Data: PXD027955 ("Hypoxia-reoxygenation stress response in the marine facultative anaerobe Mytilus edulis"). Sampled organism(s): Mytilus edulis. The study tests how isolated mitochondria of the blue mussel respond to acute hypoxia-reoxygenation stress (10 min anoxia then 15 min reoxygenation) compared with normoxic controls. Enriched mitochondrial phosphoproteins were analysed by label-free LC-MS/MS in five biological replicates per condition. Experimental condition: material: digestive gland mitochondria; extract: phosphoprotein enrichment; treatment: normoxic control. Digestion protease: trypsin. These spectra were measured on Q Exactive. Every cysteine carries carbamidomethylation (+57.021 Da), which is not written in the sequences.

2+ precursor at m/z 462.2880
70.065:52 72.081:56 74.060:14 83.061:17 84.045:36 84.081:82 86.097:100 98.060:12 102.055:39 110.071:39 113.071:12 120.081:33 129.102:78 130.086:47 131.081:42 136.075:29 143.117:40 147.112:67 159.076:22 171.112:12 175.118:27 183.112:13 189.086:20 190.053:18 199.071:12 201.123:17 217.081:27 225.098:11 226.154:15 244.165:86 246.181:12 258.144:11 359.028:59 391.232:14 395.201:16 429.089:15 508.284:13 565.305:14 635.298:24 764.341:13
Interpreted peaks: y1 +K at 147.112, y2 +V at 246.181, b2 +GL at 171.112, b3 +S at 258.144, b4 +H at 395.201, b5 +I at 508.284, b6 +G at 565.305, y1-H2O at 129.102, y1-NH3 at 130.086, a2 at 143.117, immonium V at 72.081, immonium K-NH3 at 84.081, immonium L/I at 86.097, immonium H at 110.071
Plausible peptides:
#1 GLSHIGIVK (prob. 99%)
Mods: none
Precursor error: +1.6 ppm
Intensity explained: 46%
Backbone bonds with an ion: 7 of 8
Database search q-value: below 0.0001
Protein's organism: Mytilus edulis
Observed mass: 922.561 Da
Order not fixed by the main ion series: G1-L2